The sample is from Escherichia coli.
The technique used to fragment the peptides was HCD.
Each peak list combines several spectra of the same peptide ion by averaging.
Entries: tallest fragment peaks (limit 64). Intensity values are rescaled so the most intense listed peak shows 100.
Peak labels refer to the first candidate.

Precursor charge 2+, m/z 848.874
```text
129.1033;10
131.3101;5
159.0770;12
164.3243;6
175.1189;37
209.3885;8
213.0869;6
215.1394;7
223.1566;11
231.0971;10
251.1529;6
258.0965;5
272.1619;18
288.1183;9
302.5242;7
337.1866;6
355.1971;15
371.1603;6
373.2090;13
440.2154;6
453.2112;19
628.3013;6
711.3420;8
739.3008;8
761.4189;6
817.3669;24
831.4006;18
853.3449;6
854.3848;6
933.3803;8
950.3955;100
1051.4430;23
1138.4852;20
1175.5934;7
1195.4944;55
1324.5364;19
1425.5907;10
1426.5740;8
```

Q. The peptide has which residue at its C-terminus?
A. R (arginine).

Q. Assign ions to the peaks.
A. 175.1189 [y(1)], 453.2112 [y(3)], 739.3008 [y(6)], 853.3449 [y(7)], 950.3955 [y(8)], 1051.4430 [y(9)], 1138.4852 [y(10)], 1195.4944 [y(11)], 1324.5364 [y(12)], 1425.5907 [y(13)], 159.0770 [b(2)], 272.1619 [b(3)], 373.2090 [b(4)], 933.3803 [y(8)-NH3], 355.1971 [b(4)-H2O], 628.3013 [b(7)-H2O], 213.0869 [internal-TE-H2O], 215.1394 [internal-LT], 231.0971 [internal-TE], 288.1183 [internal-TEG], 1426.5740 [y(13) isotope]

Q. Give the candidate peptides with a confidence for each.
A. TGLTEGSTPNGNDYDR [high, 99%]

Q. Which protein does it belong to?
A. Quinone-dependent D-lactate dehydrogenase (dld, P06149), residues 79 to 94.

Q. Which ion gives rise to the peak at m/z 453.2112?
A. m/z 453.2112 is assigned as y(3), that is, the last 3 residues (YDR), charge 1+.